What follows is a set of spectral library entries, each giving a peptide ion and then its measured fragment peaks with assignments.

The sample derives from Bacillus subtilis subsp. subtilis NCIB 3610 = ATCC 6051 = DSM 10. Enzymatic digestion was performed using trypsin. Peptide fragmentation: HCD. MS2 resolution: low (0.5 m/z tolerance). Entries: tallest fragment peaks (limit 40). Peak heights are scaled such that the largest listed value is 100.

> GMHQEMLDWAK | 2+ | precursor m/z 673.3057
mz 218.2 | ab 49 | annotation y2
mz 227.1 | ab 31
mz 228.2 | ab 53
mz 249.1 | ab 22
mz 258.0 | ab 41
mz 266.2 | ab 35
mz 270.2 | ab 60
mz 284.2 | ab 25
mz 285.2 | ab 27
mz 298.1 | ab 27 | annotation a3
mz 308.1 | ab 38 | annotation b3-H2O
mz 309.0 | ab 29
mz 326.2 | ab 57 | annotation b3
mz 327.2 | ab 26
mz 343.1 | ab 27
mz 373.2 | ab 72
mz 397.1 | ab 48
mz 404.1 | ab 50 | annotation y3
mz 405.1 | ab 29
mz 415.2 | ab 53
mz 454.3 | ab 24 | annotation b4
mz 511.2 | ab 21 | annotation y8²⁺
mz 527.1 | ab 25
mz 528.1 | ab 46
mz 530.2 | ab 30
mz 533.2 | ab 59
mz 579.5 | ab 49 | annotation y9²⁺
mz 580.4 | ab 35
mz 648.1 | ab 40
mz 656.2 | ab 49
mz 657.1 | ab 28
mz 664.7 | ab 31
mz 763.2 | ab 65 | annotation y6
mz 893.5 | ab 24
mz 943.3 | ab 28
mz 949.2 | ab 100
mz 950.2 | ab 42
mz 1021.4 | ab 27
mz 1060.3 | ab 49
mz 1077.4 | ab 30
P(correct): 98%

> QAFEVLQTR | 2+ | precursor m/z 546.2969
mz 207.2 | ab 7
mz 215.2 | ab 8
mz 217.2 | ab 12
mz 235.1 | ab 11
mz 237.2 | ab 8
mz 249.2 | ab 8
mz 276.2 | ab 14 | annotation y2
mz 277.1 | ab 32
mz 302.1 | ab 8
mz 329.1 | ab 9 | annotation b3-H2O
mz 330.2 | ab 21 | annotation b3-NH3
mz 336.1 | ab 8
mz 347.1 | ab 9 | annotation b3
mz 360.2 | ab 7
mz 376.2 | ab 8
mz 386.0 | ab 24
mz 387.1 | ab 9
mz 404.2 | ab 28 | annotation y3
mz 458.1 | ab 10 | annotation b4-H2O
mz 459.1 | ab 18 | annotation b4-NH3
mz 517.3 | ab 70 | annotation y4
mz 518.3 | ab 13 | annotation y4 isotope
mz 528.2 | ab 10
mz 529.1 | ab 9
mz 537.4 | ab 100 | annotation precursor-H2O²⁺
mz 586.2 | ab 8
mz 616.3 | ab 60 | annotation y5
mz 617.3 | ab 14 | annotation y5 isotope
mz 673.2 | ab 10
mz 674.3 | ab 8
mz 727.3 | ab 9 | annotation y6-H2O
mz 745.3 | ab 42 | annotation y6
mz 746.4 | ab 12 | annotation y6 isotope
mz 770.3 | ab 26
mz 771.3 | ab 28
mz 772.3 | ab 9
mz 892.4 | ab 67 | annotation y7
mz 893.5 | ab 23 | annotation y7 isotope
mz 943.4 | ab 7
mz 963.4 | ab 11 | annotation y8
P(correct): 99%